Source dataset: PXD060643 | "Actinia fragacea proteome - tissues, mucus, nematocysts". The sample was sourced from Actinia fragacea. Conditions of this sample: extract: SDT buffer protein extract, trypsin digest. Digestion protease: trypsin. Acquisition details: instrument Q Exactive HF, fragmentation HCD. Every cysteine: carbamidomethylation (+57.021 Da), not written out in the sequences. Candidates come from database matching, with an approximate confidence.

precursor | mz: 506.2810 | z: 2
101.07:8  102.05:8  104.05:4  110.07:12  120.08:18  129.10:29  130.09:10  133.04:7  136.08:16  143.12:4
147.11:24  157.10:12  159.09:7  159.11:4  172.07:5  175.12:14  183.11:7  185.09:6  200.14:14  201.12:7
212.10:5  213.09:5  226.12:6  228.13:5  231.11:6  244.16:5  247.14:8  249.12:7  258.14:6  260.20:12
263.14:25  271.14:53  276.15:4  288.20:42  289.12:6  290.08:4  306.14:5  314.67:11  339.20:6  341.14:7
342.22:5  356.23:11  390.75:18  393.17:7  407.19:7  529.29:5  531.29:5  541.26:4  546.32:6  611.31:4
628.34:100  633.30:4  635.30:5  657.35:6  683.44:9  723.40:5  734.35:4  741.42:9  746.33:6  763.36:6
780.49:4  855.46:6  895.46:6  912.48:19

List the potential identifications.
{"VGNLPQDIR": 0.99}

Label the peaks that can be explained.
| m/z | ion |
|---|---|
| 175.12 | y1 |
| 288.20 | y2 |
| 531.29 | y4 |
| 628.34 | y5 |
| 314.67 | y5²⁺ |
| 741.42 | y6 |
| 855.46 | y7 |
| 912.48 | y8 |
| 157.10 | b2 |
| 271.14 | b3 |
| 611.31 | y5-NH3 |
| 895.46 | y8-NH3 |
| 129.10 | a2 |
| 172.07 | internal GN |
| 200.14 | internal NL-CO |
| 226.12 | internal PQ |
| 228.13 | internal NL |
| 339.20 | internal LPQ |
| 341.14 | internal PQD |
| 101.07 | immonium Q |

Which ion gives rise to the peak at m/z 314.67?
The peak at m/z 314.67 is the ion y5²⁺, which here means the last 5 residues (PQDIR), charge 2+.

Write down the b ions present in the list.
b2 and b3.

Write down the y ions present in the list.
y1, y2, y4, y5, y6, y7 and y8.